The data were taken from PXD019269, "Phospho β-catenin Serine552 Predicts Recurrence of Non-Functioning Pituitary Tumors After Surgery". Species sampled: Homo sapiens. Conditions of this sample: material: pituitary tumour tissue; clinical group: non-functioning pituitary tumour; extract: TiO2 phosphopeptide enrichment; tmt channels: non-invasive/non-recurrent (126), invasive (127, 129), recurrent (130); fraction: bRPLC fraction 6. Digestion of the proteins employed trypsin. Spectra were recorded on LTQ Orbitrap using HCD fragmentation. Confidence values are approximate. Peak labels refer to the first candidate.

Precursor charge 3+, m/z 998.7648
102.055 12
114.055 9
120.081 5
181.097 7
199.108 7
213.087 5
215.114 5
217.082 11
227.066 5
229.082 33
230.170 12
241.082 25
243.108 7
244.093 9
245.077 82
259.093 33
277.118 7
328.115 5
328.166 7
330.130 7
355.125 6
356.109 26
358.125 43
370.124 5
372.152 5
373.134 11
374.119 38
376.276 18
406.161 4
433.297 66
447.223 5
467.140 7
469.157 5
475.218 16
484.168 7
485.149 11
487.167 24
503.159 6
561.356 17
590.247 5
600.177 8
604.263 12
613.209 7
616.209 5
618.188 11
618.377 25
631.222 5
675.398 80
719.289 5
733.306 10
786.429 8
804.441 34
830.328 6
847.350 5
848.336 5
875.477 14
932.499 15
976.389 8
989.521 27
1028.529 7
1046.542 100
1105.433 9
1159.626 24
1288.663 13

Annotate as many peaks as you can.
ion	m/z
y1 +K(tmt)	376.276
y2 +G	433.297
y3 +Q	561.356
y4 +G	618.377
y5 +G	675.398
y6 +E	804.441
y7 +A	875.477
y8 +G	932.499
y9 +G	989.521
y10 +G	1046.542
y11 +I	1159.626
y12 +E	1288.663
b1 +(ac)-A	114.055
b2 +D	229.082
b3 +E	358.125
b4 +E	487.167
b5 +E	616.209
y6-H2O	786.429
y10-H2O	1028.529
b4-H2O	469.157
a3	330.130
int. PT-H2O	181.097
int. PT	199.108
int. DP	213.087
int. DE-CO	217.082
int. DE-H2O	227.066
int. EE-H2O	241.082
int. GGQ	243.108
int. EN	244.093
int. DE	245.077
int. EE	259.093
int. FE	277.118
int. EEN-H2O	355.125
int. DEE-H2O	356.109
int. EGGQ	372.152
int. EEN	373.134
int. DEE	374.119
int. FEE	406.161
int. PTFE	475.218
int. DEEE	503.159
int. PTFEE	604.263
int. PTFEEE	733.306
imm E	102.055
imm F	120.081
intact tag	230.170

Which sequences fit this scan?
(ac)-ADEEEDPTFEEENEEIGGGAEGGQGK(tmt), 99%

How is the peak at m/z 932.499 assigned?
m/z: 932.499 | Ion: y8 | Description: the last 8 residues (GAEGGQGK), charge 1+

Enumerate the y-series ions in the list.
y1, y2, y3, y4, y5, y6, y7, y8, y9, y10, y11 and y12.

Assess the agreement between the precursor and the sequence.
Referenced to the computed m/z of 998.7652, the error is -0.4 ppm.

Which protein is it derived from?
Transcription initiation factor TFIID subunit 13 (TAF13, Q15543), residues 2 to 27.